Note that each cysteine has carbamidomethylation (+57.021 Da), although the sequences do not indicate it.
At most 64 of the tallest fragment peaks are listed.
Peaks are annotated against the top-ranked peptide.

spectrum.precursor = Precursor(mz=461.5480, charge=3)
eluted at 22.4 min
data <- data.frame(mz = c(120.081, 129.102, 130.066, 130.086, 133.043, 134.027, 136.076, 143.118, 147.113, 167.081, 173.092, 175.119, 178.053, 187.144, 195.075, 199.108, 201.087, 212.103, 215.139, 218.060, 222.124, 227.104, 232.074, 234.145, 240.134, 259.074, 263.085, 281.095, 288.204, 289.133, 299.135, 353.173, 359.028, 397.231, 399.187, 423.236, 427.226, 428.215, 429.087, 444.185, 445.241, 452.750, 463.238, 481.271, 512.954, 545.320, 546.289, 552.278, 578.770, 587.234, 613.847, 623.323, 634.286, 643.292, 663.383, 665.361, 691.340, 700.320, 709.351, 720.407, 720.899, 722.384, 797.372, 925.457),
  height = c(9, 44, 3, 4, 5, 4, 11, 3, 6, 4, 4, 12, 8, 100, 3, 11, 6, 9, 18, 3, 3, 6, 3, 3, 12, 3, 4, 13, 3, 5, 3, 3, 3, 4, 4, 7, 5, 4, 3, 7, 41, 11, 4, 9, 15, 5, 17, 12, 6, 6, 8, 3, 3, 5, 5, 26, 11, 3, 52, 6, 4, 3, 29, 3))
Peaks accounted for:
- y6+, 797.372
- y1+, 175.119
- a2+, 199.108
- y4+, 587.234
- y9++, 578.770
- b2+, 227.104
- y10++, 643.292
- immonium C(cam), 133.043
- y7++, 463.238
- y6++, 399.187
- y5+, 700.320
- y10-H2O++, 634.286
- y7+, 925.457
Candidates:
- PEACKPLCHDR, 90%
Mods: only the fixed ones | Calculated monoisotopic mass: 1381.6231 Da | Mass error: -0.7 ppm | Share of listed intensity explained: 15% | Protein match: Cystatin fetuin-A-type domain-containing protein (ahsg1, A0A8P4FWC9) | Position in protein: 212-222 | Observed mass: 1381.622 Da | Order not fixed by the main ion series: A3-C4, C8-D10

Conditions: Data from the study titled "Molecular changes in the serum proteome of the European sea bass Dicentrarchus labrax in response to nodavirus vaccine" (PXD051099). Species: Dicentrarchus labrax. Recorded for this sample: material: blood serum. Cleaved with trypsin. Spectra were acquired on Orbitrap Exploris 480.